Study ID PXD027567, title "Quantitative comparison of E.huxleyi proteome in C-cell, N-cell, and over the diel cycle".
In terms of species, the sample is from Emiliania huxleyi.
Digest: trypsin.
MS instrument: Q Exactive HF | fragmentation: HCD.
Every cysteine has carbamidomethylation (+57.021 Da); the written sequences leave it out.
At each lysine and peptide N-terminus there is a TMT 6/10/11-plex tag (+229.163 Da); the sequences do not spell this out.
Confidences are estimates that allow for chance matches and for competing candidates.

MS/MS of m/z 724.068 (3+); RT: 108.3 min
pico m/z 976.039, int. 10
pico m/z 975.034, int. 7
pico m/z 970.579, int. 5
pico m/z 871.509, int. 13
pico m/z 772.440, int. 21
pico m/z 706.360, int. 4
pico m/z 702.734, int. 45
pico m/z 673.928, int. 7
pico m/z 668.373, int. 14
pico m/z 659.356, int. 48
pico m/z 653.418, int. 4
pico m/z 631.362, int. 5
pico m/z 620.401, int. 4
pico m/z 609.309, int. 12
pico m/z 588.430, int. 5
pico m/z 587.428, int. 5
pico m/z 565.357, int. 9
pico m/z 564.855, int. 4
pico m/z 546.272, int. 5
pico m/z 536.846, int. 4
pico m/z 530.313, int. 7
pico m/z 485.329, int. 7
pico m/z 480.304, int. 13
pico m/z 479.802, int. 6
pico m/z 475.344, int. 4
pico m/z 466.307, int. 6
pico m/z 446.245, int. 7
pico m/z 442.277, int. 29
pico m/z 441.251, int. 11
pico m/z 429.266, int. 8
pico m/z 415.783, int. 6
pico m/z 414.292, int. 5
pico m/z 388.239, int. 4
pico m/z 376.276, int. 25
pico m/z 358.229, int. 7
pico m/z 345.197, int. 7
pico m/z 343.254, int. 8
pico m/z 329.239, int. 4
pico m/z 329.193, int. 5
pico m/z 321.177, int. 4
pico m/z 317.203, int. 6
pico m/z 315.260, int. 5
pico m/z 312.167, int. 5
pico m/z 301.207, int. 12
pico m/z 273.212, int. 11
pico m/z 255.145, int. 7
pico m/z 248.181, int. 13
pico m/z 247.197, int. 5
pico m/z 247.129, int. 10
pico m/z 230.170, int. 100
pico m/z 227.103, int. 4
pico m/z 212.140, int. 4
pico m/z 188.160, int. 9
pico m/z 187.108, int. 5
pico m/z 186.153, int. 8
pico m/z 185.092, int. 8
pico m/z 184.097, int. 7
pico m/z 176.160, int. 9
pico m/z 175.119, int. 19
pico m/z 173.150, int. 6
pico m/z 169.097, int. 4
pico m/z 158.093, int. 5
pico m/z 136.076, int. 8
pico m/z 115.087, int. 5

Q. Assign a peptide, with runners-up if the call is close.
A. AGATEIVVQTM(+15.99)RPELGPR (firm)

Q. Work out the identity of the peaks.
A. y1 at 175.119 | y3 at 329.193 | y4 at 442.277 | y6 at 668.373 | b1 at 301.207 | b2 at 358.229 | b3 at 429.266 | b4 at 530.313 | b5 at 659.356 | b6 at 772.440 | b7 at 871.509 | b8 at 970.579 | y1-NH3 at 158.093 | y2-NH3 at 255.145 | y3-NH3 at 312.167 | a1 at 273.212 | a5 at 631.362 | prec-CH4SO^3+ at 702.734 | cleaved tag at 230.170

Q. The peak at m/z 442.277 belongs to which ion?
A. m/z 442.277 = y4; the last 4 residues (LGPR), charge 1+.

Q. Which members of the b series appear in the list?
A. b1, b2, b3, b4, b5, b6, b7 and b8.

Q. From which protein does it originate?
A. Transglutaminase-like domain-containing protein (EHUX00137_LOCUS30623, A0A7S3WQE7), residues 216 to 233; the same sequence is also encoded elsewhere (other genes: 2).

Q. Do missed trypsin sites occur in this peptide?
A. There are none.